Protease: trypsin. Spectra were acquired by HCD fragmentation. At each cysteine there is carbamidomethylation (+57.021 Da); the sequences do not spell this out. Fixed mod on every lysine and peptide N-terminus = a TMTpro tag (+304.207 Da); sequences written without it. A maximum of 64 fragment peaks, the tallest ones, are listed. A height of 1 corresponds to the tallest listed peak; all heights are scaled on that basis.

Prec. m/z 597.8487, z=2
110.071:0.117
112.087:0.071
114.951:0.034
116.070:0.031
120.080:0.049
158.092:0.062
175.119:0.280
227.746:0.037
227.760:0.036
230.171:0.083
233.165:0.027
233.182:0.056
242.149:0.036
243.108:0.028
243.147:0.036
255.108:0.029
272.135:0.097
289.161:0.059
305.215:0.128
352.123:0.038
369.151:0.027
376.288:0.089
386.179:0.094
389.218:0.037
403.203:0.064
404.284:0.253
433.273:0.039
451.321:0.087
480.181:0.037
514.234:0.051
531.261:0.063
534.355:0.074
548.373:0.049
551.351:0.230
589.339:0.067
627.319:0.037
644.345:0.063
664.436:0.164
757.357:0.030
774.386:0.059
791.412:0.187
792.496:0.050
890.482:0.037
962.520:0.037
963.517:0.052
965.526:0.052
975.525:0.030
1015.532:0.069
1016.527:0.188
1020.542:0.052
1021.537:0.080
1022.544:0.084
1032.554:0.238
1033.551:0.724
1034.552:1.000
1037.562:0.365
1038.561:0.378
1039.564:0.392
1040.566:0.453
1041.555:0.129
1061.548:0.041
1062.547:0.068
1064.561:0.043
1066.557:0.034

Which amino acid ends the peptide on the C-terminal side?
Arginine, written R.

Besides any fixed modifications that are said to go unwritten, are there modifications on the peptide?
No, nothing to report.

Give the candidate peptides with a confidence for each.
VFLQNNR (0.99)

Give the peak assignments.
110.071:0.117 ?
112.087:0.071 immonium R-NH3
114.951:0.034 ?
116.070:0.031 ?
120.080:0.049 immonium F
158.092:0.062 y1-NH3
175.119:0.280 y1
227.746:0.037 ?
227.760:0.036 ?
230.171:0.083 ?
233.165:0.027 ?
233.182:0.056 ?
242.149:0.036 ?
243.108:0.028 ?
243.147:0.036 ?
255.108:0.029 ?
272.135:0.097 y2-NH3
289.161:0.059 y2
305.215:0.128 cleaved tag
352.123:0.038 ?
369.151:0.027 ?
376.288:0.089 a1
386.179:0.094 y3-NH3
389.218:0.037 int. FLQ
403.203:0.064 y3
404.284:0.253 b1
433.273:0.039 ?
451.321:0.087 ?
480.181:0.037 ?
514.234:0.051 y4-NH3
531.261:0.063 y4
534.355:0.074 ?
548.373:0.049 ?
551.351:0.230 b2
589.339:0.067 p-NH3 2+
627.319:0.037 y5-NH3
644.345:0.063 y5
664.436:0.164 b3
757.357:0.030 ?
774.386:0.059 y6-NH3
791.412:0.187 y6
792.496:0.050 b4
890.482:0.037 ?
962.520:0.037 ?
963.517:0.052 ?
965.526:0.052 ?
975.525:0.030 ?
1015.532:0.069 ?
1016.527:0.188 ?
1020.542:0.052 ?
1021.537:0.080 ?
1022.544:0.084 ?
1032.554:0.238 ?
1033.551:0.724 ?
1034.552:1.000 ?
1037.562:0.365 ?
1038.561:0.378 ?
1039.564:0.392 ?
1040.566:0.453 ?
1041.555:0.129 ?
1061.548:0.041 ?
1062.547:0.068 ?
1064.561:0.043 ?
1066.557:0.034 ?

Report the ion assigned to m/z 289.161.
At m/z 289.161 the ion is y2, which denotes the last 2 residues (NR), charge 1+.

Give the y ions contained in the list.
y1, y2, y3, y4, y5 and y6.

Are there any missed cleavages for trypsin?
The peptide contains none.

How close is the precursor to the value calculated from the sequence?
theoretical_mz=597.8493; error=-1.1 ppm.